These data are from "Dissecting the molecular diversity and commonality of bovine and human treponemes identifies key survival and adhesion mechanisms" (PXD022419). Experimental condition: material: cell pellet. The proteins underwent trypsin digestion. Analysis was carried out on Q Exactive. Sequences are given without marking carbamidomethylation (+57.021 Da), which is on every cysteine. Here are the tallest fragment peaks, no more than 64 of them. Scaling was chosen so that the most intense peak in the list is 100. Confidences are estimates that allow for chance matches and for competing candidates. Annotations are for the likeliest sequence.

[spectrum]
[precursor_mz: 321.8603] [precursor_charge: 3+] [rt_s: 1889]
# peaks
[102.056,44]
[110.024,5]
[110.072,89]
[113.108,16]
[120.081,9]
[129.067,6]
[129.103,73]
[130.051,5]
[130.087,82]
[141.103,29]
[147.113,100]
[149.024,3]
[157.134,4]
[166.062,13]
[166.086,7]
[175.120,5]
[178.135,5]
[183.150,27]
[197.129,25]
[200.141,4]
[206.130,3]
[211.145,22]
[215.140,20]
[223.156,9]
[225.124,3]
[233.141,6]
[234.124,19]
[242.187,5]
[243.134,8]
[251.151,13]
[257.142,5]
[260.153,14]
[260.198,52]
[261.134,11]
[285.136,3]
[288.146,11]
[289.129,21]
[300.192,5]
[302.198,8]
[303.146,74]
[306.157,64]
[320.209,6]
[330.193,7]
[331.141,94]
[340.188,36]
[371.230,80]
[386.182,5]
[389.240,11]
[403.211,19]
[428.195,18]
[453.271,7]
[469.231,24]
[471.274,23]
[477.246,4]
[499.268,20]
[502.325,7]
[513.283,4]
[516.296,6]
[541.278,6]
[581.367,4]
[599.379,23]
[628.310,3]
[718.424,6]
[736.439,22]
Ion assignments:
147.11 y1 +K
260.20 y2 +I
389.24 y3 +E
502.33 y4 +L
599.38 y5 +P
300.19 y5 2+
736.44 y6 +H
129.10 y1-H2O
130.09 y1-NH3
242.19 y2-H2O
371.23 y3-H2O
581.37 y5-H2O
718.42 y6-H2O
200.14 a2
340.19 internal-PLE
453.27 internal-PLEI
477.25 internal-HPLE
102.06 immonium E
110.07 immonium H
Hits:
  NLHPLEIK [99%]
Modifications: none; Calculated monoisotopic mass: 962.5549 Da; Precursor mass error: +4.3 ppm; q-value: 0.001; Measured neutral mass: 962.559 Da; Order not shown by the fragments: N1-L2